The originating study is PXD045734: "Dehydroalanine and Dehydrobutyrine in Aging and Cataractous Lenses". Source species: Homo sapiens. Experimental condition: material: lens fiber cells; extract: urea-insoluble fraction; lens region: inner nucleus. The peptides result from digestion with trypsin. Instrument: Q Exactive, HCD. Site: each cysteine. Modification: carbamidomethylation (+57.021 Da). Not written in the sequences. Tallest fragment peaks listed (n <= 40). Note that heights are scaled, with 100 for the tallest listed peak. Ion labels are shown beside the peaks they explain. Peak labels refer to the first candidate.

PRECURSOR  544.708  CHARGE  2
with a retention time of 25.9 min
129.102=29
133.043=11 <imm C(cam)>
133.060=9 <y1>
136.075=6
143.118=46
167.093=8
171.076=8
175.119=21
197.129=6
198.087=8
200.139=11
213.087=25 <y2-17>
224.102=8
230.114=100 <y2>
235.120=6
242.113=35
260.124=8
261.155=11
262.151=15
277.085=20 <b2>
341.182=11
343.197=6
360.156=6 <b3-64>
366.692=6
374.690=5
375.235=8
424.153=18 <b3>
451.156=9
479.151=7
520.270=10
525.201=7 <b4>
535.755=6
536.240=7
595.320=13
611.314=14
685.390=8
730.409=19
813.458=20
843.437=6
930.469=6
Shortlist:
- M[Oxidation]EFTSSCPN - 99%
Chemical formula: C43H65N11O18S2 | Matched intensity: 34% | Cleavages seen: 5 of 8 | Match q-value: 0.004 | Organism: Homo sapiens | Peptide ends: one end was not made by the enzyme | Stretches of unproven order: M1-E2, S5-C7